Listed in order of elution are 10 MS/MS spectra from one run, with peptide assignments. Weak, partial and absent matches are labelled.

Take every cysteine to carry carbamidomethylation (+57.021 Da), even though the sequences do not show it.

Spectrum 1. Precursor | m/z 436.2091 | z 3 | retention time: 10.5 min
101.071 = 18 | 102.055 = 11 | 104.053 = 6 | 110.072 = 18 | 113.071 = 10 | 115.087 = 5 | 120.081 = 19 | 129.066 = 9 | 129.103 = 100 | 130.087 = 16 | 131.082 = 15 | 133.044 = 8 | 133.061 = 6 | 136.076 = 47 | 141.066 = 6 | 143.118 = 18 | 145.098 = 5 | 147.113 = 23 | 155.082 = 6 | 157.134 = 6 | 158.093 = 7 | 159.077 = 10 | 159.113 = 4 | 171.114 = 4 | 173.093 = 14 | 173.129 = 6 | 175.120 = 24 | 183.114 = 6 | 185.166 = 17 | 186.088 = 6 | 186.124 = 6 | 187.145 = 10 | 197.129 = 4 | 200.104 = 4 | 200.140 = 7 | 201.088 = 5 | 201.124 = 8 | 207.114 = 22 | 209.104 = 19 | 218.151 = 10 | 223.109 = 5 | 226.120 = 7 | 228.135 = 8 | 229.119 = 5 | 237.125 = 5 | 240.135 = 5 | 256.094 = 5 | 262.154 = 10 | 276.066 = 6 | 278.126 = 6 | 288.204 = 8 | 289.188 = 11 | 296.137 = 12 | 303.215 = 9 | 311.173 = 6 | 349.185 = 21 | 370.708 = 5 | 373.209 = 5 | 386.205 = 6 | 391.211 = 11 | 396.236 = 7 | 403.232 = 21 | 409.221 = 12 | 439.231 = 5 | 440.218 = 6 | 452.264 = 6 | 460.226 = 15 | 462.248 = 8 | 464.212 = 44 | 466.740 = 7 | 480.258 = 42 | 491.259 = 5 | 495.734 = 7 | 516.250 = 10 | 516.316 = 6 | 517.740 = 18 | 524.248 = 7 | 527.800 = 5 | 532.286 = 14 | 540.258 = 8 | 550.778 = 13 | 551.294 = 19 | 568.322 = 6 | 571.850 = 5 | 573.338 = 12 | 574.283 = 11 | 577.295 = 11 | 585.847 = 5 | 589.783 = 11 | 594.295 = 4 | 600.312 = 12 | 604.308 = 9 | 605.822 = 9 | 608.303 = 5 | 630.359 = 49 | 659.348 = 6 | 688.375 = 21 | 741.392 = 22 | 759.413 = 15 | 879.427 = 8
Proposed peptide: GTLDCAGVNDRK isolated at M+1
Conf.: fairly high, 90%
Elemental formula: C51H88N18O20S | Cleavages seen: 8 of 11
Assignments:
y1-H2O: 129.103
y1: 147.113
y6: 688.375
y9++: 517.740
y1-NH3: 130.087
a2: 131.082
y8++: 460.226
y7: 759.413
y4: 532.286
y10++: 574.283
b2: 159.077
y2: 303.215
immonium C(cam): 133.044
b2-H2O: 141.066

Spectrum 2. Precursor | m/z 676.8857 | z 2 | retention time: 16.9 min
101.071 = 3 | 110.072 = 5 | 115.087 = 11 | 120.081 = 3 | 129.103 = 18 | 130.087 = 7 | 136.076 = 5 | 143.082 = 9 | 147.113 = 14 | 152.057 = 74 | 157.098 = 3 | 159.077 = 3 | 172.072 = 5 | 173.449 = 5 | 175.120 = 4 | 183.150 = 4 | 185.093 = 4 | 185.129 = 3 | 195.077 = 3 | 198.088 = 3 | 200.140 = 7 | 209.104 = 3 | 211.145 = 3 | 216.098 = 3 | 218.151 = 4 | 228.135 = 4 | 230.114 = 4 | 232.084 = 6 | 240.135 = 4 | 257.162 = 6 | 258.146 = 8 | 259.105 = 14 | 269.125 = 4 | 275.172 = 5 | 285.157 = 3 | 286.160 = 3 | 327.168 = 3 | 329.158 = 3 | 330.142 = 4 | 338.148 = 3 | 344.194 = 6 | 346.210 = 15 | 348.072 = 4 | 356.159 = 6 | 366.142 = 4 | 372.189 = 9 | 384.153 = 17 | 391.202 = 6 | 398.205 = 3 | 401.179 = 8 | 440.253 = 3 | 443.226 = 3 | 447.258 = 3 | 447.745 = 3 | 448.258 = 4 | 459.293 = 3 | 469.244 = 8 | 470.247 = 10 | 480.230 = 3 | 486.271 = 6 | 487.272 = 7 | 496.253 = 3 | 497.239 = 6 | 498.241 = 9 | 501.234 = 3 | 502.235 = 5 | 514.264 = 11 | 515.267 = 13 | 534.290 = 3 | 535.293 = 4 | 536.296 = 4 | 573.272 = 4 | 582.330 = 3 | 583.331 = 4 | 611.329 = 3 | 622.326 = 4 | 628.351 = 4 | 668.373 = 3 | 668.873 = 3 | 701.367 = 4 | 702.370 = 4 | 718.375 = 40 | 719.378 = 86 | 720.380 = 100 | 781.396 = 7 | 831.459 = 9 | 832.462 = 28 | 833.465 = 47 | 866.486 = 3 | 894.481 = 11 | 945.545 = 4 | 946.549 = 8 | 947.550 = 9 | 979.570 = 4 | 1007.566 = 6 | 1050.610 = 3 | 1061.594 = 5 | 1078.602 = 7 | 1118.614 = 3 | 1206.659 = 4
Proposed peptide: GDRPQNLIIAQK
Conf.: fairly high, 85%
Elemental formula: C58H101N19O18 | Cleavages seen: 6 of 11
Assignments:
y1-H2O: 129.103
y3: 346.210
y1: 147.113
b8: 894.481
y2-NH3: 258.146
b7: 781.396
y1-NH3: 130.087
b10: 1078.602
b9: 1007.566
b7++: 391.202
y2-H2O: 257.162
y2: 275.172
a9: 979.570
b11: 1206.659
b8++: 447.745
p-NH3++ 13C: 668.873
immonium Q: 101.071
y4: 459.293
a8: 866.486
p-NH3++: 668.373
a10: 1050.610
b3: 329.158

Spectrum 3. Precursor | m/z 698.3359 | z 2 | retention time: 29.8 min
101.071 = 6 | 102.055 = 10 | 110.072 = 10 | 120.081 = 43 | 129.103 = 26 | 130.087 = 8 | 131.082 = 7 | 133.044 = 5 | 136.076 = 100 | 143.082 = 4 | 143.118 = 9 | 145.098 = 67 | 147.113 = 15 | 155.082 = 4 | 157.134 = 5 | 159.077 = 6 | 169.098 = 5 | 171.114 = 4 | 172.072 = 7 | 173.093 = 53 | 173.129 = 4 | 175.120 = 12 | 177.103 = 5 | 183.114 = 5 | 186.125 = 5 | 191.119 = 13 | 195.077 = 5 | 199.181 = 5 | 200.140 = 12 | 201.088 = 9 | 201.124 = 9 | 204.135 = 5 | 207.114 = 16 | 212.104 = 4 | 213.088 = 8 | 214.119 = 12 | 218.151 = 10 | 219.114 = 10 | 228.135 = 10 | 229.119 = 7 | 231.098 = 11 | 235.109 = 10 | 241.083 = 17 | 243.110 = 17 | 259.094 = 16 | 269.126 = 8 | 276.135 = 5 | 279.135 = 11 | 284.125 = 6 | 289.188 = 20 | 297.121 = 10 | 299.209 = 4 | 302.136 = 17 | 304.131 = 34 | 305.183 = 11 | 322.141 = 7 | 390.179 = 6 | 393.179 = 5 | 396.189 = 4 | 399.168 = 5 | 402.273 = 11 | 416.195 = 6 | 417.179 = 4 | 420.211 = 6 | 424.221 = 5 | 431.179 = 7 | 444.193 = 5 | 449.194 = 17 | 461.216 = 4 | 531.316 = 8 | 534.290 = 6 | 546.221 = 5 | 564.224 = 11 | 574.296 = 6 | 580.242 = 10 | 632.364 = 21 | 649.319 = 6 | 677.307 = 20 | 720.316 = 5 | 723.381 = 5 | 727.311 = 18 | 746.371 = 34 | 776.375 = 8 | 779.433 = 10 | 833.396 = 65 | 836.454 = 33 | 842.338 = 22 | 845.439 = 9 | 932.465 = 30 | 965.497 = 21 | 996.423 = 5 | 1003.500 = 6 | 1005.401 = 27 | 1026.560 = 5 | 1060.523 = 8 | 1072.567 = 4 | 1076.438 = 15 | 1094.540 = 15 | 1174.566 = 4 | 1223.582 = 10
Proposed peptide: TAEEEGFTEIAAK
Conf.: medium, 75%
Assignments:
a2: 145.098
b2: 173.093
immonium F: 120.081
y8: 836.454
y1-H2O: 129.103
y6: 632.364
y9: 965.497
y3: 289.188
b3: 302.136
y10: 1094.540
y1: 147.113
y2-H2O: 200.140
y4: 402.273
y2: 218.151
immonium E: 102.055
y11: 1223.582
y7: 779.433
y2-NH3: 201.124
y5: 531.316
y1-NH3: 130.087
b4: 431.179
b3-H2O: 284.125
b2-H2O: 155.082

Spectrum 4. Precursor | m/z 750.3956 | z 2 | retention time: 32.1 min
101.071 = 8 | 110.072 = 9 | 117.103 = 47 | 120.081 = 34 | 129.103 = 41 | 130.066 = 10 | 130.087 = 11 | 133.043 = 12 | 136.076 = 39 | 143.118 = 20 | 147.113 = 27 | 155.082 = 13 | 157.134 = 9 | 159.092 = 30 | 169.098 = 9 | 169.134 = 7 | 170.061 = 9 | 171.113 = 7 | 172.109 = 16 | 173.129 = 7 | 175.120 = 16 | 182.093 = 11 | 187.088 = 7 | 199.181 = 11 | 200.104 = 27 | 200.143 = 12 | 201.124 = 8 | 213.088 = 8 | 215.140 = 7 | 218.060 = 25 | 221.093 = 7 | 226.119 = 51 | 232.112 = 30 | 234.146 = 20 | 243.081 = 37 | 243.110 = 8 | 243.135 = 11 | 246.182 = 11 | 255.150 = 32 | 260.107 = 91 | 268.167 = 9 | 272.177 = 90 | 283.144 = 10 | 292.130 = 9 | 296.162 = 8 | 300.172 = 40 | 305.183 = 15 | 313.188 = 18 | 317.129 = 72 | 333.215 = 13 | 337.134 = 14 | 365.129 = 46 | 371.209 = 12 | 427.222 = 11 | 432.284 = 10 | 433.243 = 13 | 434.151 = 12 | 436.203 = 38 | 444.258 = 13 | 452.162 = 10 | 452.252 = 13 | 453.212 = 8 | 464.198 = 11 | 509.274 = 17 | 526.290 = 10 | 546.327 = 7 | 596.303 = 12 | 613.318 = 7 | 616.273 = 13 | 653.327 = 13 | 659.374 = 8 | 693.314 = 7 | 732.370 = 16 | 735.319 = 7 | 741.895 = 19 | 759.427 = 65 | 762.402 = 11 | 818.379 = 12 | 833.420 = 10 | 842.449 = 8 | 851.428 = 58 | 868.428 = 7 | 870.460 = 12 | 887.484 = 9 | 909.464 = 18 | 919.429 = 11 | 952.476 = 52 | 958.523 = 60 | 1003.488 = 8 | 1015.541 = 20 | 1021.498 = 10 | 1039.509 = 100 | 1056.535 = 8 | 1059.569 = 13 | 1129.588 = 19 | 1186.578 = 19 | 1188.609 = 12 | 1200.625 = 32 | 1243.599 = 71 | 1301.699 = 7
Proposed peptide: WLANGAQPTE(me)TVAK
Conf.: low, 50%
Assignments:
a2: 272.177
y7: 759.427
y9: 958.523
y1-H2O: 129.103
b2: 300.172
y12: 1200.625
immonium W: 159.092
y1: 147.113
y10: 1015.541
y11: 1129.588
y8-NH3: 870.460
b3: 371.209
y1-NH3: 130.087
y8: 887.484
y2-NH3: 201.124
int. ANG: 243.110
immonium Q: 101.071
int. PTE(me)TVA: 613.318

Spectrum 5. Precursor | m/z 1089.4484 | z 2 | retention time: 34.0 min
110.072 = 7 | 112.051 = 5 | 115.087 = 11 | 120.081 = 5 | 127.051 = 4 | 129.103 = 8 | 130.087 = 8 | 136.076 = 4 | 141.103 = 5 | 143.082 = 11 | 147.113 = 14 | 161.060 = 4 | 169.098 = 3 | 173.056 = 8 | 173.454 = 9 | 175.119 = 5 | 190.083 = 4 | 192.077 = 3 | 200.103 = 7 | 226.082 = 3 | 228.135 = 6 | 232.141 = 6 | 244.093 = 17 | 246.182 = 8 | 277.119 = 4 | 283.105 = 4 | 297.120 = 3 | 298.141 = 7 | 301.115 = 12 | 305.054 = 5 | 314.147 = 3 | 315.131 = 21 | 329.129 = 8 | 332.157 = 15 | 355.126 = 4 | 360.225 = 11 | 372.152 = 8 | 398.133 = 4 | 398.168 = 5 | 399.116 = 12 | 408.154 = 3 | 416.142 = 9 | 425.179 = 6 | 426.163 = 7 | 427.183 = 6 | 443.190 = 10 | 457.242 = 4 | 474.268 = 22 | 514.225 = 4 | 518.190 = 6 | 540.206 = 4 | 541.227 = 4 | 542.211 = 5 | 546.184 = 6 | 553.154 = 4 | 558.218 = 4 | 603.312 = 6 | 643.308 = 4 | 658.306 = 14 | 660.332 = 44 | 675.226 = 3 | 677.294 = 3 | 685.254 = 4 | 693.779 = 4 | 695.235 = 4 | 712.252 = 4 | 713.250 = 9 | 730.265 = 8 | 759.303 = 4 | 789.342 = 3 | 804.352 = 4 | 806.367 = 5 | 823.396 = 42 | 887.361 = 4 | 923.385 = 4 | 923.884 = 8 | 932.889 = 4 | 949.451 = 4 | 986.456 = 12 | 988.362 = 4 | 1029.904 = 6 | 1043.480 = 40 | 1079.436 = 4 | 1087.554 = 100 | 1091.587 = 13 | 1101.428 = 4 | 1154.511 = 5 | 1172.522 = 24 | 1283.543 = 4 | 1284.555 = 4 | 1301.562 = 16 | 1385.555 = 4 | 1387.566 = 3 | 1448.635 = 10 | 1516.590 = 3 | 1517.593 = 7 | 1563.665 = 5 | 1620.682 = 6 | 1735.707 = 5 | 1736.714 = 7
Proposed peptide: AAGDQN(deam)GDFEEGYYGENNVK
Conf.: high, 99%
Elemental formula: C92H128N24O38 | Cleavages seen: 18 of 19
Assignments:
y6: 660.332
y7: 823.396
y9: 1043.480
y10: 1172.522
y4: 474.268
b4: 315.131
int. DQ: 244.093
y11: 1301.562
y1: 147.113
int. GDQ: 301.115
y8: 986.456
a2: 115.087
y3: 360.225
b2: 143.082
b5: 443.190
y12: 1448.635
int. GDQN(deam): 416.142
b8: 730.265
y1-H2O: 129.103
y1-NH3: 130.087
int. AGDQ: 372.152
y16-NH3++: 923.884
y2: 246.182
int. GD: 173.056
b5-NH3: 426.163
y15 13C: 1736.714
b3: 200.103
y5: 603.312
y14: 1620.682
b5-H2O: 425.179
y10-H2O: 1154.511
y15: 1735.707
y7-NH3: 806.367
y13: 1563.665
immonium F: 120.081
b6: 558.218
y4-NH3: 457.242
immonium Y: 136.076
b8-H2O: 712.252
b10-H2O: 988.362
y6-NH3: 643.308
b6-H2O: 540.206
y16-H2O++: 923.385
int. FE: 277.119
b4-H2O: 297.120

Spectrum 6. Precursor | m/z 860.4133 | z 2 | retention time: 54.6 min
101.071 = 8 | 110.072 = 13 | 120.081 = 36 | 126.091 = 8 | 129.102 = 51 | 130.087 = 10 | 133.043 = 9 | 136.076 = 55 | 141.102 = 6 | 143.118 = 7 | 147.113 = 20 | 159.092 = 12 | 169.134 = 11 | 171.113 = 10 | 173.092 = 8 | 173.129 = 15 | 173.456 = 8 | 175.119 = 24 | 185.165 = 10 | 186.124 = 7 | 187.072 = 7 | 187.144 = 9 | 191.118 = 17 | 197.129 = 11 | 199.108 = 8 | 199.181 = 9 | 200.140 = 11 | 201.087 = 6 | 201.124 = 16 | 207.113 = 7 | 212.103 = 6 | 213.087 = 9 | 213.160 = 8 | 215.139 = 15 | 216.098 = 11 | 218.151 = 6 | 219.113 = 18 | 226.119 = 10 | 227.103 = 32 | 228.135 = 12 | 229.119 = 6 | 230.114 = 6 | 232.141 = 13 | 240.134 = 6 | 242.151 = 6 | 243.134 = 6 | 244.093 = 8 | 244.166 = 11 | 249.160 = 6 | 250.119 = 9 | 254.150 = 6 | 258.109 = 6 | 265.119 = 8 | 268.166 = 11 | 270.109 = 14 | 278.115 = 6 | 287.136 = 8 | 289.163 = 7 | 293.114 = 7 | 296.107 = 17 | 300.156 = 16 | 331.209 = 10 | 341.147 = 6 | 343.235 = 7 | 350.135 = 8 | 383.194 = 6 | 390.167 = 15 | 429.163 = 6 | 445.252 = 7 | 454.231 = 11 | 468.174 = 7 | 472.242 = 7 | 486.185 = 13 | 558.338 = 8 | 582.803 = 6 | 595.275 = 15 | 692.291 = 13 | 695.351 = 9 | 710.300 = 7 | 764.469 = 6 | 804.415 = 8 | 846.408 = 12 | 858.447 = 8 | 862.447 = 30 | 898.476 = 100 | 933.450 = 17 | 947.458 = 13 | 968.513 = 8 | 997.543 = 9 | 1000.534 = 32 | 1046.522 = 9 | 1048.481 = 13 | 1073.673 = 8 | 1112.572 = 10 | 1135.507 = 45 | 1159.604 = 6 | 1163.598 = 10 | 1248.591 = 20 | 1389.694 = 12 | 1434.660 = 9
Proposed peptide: ATLGEISDACE(me)EVVGR
Conf.: very low, 20%
Next best: ATLGEISDACEE(me)VVGR (very low, 20%)
Assignments, assuming the first:
y10: 1135.507
y1: 175.119
y11: 1248.591
y8: 933.450
y2: 232.141
y9: 1048.481
b3-H2O: 268.166
b5-H2O: 454.231
y3: 331.209
y13: 1434.660
immonium C(cam): 133.043
b2: 173.092
b5: 472.242

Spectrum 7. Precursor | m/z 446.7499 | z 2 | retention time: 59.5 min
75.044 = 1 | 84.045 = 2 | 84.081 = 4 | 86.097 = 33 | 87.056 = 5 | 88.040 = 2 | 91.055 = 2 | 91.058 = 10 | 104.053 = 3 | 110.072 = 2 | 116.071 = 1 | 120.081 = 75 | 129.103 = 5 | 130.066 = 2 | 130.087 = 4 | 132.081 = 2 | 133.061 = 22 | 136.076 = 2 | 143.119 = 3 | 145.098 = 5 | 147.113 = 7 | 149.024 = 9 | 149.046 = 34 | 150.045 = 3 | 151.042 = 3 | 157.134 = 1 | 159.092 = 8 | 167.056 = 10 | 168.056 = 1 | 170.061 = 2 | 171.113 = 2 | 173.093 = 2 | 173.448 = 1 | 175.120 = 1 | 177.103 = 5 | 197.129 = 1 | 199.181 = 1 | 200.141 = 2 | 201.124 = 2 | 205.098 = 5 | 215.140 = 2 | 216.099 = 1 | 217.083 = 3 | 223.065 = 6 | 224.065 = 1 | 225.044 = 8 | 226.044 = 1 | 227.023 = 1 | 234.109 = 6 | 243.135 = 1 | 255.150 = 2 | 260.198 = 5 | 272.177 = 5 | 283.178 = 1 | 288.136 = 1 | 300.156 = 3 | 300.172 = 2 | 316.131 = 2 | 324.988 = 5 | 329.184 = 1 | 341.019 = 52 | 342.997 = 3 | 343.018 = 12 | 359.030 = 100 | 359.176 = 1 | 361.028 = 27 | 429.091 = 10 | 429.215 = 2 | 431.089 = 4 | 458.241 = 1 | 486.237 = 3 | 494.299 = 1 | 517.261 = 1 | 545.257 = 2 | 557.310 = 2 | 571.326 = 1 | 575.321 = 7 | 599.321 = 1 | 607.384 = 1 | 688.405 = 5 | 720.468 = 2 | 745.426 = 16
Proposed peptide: FGIEWLK
Conf.: medium, 75%
Assignments:
immonium F: 120.081
immonium L/I: 86.097
y6: 745.426
immonium W: 159.092
y1: 147.113
y4: 575.321
b2: 205.098
y1-H2O: 129.103
a2: 177.103
y5: 688.405
y2: 260.198
immonium K-NH3: 84.081
y1-NH3: 130.087
int. GIEW: 486.237
int. GIE: 300.156
b4-H2O: 429.215
immonium E-H2O: 84.045
b3-H2O: 300.172
y4-H2O: 557.310

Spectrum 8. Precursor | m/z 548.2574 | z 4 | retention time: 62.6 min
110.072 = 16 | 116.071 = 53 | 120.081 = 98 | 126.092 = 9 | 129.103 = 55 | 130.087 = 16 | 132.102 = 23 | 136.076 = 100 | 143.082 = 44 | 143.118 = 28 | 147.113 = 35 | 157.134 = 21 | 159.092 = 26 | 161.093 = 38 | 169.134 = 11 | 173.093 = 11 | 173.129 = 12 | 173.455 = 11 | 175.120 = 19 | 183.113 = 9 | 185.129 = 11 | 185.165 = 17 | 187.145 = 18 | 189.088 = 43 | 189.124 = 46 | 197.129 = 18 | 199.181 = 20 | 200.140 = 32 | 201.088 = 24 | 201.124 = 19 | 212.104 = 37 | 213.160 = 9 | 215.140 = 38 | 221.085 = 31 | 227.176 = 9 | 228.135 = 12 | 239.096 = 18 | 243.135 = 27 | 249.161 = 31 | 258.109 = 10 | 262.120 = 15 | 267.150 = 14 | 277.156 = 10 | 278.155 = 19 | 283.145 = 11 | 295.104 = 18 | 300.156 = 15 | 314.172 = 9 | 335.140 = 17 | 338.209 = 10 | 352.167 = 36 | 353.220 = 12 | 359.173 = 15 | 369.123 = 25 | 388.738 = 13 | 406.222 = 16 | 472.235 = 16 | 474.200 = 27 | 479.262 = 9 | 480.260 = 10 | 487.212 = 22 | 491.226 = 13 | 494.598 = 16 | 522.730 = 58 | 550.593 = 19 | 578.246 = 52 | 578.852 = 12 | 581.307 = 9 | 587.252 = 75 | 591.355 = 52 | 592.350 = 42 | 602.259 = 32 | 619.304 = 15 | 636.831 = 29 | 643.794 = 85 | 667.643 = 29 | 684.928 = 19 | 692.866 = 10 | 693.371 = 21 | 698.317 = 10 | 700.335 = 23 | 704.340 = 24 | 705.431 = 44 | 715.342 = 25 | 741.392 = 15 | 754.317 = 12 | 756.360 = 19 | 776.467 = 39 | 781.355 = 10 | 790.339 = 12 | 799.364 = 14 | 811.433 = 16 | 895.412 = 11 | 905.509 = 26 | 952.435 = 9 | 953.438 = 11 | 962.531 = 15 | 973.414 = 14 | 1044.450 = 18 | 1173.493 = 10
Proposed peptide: STPNFDQLLEAGCHFGHMK isolated at M+1
Conf.: fairly high, 90%
Elemental formula: C95H141N27O29S2 | Cleavages seen: 13 of 18
Assignments:
immonium F: 120.081
y11++: 643.794
y10++: 587.252
y9++: 522.730
y1-H2O: 129.103
y10-H2O++: 578.246
b2: 189.088
a2: 161.093
y1: 147.113
int. PNFDQ: 602.259
y17+++: 667.643
int. PNFD: 474.200
int. PNFDQL: 715.342
y12++: 700.335
y8++: 487.212
y6: 756.360
y2: 278.155
y9: 1044.450
y4: 472.235
immonium H: 110.072
y1-NH3: 130.087
int. PNF: 359.173
y5: 619.304
y8: 973.414
b7: 790.339
y15++: 895.412
y10: 1173.493
int. EAG: 258.109
y16++: 952.435
int. LEA: 314.172

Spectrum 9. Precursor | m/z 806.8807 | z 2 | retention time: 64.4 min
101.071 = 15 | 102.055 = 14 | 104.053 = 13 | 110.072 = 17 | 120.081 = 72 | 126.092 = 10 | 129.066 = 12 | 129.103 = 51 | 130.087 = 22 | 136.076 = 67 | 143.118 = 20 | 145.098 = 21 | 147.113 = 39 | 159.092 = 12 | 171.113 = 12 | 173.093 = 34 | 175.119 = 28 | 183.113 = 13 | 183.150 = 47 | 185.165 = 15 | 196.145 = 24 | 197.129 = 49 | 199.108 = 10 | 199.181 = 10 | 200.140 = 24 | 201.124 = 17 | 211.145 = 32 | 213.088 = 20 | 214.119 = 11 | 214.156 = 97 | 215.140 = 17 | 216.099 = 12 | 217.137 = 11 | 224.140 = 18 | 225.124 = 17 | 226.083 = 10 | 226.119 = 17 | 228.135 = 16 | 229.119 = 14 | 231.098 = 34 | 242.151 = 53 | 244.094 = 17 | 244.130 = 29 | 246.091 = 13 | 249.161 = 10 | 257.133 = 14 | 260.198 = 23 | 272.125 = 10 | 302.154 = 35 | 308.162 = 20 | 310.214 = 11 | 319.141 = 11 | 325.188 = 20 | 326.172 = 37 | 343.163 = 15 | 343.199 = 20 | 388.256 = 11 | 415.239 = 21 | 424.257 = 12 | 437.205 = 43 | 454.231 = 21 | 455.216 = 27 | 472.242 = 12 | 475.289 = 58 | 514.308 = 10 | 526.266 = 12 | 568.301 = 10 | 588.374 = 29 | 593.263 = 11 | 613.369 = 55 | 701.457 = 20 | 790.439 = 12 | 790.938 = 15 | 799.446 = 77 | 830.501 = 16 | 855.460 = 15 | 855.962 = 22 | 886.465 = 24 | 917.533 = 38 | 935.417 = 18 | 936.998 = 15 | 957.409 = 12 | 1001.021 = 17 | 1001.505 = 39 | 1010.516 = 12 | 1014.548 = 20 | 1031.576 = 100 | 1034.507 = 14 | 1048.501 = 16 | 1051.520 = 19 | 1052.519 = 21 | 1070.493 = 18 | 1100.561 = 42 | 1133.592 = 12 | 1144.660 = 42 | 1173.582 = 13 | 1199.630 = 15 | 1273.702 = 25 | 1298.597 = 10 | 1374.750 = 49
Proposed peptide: TAASAYINDIMDEAK
Conf.: low, 40%
Next best: TAAASYINDIMDEAK (very low, 35%)
Assignments, assuming the first:
immonium Y: 136.076
y1-H2O: 129.103
y1: 147.113
b2: 173.093
b3: 244.130
y2-H2O: 200.140
y1-NH3: 130.087
a2: 145.098
y8: 935.417
b3-H2O: 226.119
y2-NH3: 201.124
y9: 1048.501
immonium E: 102.055
immonium M: 104.053
y5: 593.263

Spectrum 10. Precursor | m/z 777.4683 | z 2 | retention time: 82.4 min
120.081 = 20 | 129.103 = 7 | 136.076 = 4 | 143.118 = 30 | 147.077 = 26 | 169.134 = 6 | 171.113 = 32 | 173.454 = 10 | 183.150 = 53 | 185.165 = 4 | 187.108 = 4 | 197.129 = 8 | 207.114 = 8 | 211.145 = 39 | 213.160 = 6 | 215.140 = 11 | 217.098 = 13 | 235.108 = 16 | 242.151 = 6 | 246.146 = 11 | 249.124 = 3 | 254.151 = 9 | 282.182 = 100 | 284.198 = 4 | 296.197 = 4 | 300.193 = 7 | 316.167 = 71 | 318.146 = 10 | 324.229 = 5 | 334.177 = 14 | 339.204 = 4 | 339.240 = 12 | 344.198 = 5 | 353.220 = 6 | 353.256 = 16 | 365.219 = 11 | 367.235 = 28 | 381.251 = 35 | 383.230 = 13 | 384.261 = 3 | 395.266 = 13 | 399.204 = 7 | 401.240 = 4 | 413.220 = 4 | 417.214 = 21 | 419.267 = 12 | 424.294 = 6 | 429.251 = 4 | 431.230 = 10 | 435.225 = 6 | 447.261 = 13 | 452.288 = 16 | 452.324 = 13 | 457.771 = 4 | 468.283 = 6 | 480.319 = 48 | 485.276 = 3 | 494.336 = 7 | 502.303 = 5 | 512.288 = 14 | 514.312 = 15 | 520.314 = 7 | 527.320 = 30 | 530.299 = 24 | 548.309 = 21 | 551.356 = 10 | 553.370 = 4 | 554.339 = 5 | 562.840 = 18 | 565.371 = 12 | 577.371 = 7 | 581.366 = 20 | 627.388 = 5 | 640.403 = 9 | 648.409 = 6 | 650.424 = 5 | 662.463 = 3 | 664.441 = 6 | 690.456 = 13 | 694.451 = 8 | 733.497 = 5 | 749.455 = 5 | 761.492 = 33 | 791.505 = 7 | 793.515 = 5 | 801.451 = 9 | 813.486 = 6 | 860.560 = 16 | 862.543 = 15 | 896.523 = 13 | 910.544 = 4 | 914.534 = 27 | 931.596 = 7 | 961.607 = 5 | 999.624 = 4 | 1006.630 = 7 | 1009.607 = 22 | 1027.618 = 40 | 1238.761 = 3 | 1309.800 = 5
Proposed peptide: FSVLTPVGLLPIAVAG
Conf.: high, 99%
Elemental formula: C75H124N16O19 | Cleavages seen: 9 of 15
Assignments:
int. PIA: 282.182
b3-H2O: 316.167
int. PVGLL: 480.319
b10: 1027.618
int. GLLP: 381.251
y6: 527.320
int. PVGL: 367.235
b9: 914.534
y2: 147.077
b5-H2O: 530.299
b10-H2O: 1009.607
b5: 548.309
immonium F: 120.081
b2: 235.108
int. PIAVA: 452.288
b3: 334.177
b2-H2O: 217.098
b9-H2O: 896.523
int. LPIA: 395.266
b4: 447.261
a4: 419.267
y3: 246.146
b8: 801.451
int. PVG: 254.151
y7: 640.403
a2: 207.114
int. PVGLLP: 577.371
a5: 520.314
y11: 1006.630
int. SVL: 300.193
int. AVA: 242.151
int. LLP: 324.229
b4-H2O: 429.251
int. GLL: 284.198
a10: 999.624
int. SVLT: 401.240

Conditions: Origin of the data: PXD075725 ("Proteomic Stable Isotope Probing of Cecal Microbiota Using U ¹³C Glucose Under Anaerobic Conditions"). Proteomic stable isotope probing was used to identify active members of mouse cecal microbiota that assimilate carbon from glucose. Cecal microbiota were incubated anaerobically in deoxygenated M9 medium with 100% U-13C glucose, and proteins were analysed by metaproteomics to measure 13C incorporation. Sample details: organism: mouse cecal microbiota; treatment: 100% U-13C glucose labelling; medium: deoxygenated M9 medium with 0.3 g/L sodium thioglycolate; setting: anaerobic incubation. Proteolytic enzyme: trypsin. MS instrument: Orbitrap Fusion Lumos | fragmentation: HCD.